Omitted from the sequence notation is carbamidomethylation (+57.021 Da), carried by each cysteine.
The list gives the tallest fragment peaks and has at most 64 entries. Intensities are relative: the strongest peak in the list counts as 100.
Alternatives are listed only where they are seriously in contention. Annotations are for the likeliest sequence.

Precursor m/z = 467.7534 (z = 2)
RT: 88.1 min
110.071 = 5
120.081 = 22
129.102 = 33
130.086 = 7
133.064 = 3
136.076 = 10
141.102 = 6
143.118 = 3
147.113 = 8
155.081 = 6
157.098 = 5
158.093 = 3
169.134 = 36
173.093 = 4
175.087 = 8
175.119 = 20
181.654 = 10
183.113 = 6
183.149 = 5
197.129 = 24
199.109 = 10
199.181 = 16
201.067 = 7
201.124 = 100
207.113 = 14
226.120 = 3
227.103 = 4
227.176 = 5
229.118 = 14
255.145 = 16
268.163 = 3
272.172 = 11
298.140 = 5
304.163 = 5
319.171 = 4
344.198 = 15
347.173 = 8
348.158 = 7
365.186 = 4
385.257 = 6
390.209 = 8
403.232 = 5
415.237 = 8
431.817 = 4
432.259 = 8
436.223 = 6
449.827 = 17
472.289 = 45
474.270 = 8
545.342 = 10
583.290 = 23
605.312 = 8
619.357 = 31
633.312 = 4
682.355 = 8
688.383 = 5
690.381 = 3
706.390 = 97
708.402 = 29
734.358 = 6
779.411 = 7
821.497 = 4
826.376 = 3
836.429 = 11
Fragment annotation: 175.119 (y1), 272.172 (y2), 385.257 (y3), 472.289 (y4), 619.357 (y5), 706.390 (y6), 229.118 (b2), 158.093 (y1-NH3), 255.145 (y2-NH3), 688.383 (y6-H2O), 298.140 (b3-H2O), 201.124 (a2), 120.081 (imm F)
Top hit: DLSFSLPR
Conf.: high
Theoretical neutral mass: 933.4920 Da; Mass error: +0.3 ppm; Explained intensity: 45%; Backbone bonds with an ion: 6 of 7; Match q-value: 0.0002; Observed mass: 933.492 Da
Further peaks fit a co-eluting peptide: LLYLLSGR, 2+, precursor 467.79. Ions: 227.176 (b2), 319.171 (y3), 432.259 (y4), 545.342 (y5), 708.402 (y6)

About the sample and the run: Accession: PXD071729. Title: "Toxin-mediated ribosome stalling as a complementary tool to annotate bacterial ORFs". Material from Mycobacterium tuberculosis H37Rv was analysed. enzyme=trypsin. The peptides were measured on Orbitrap Eclipse.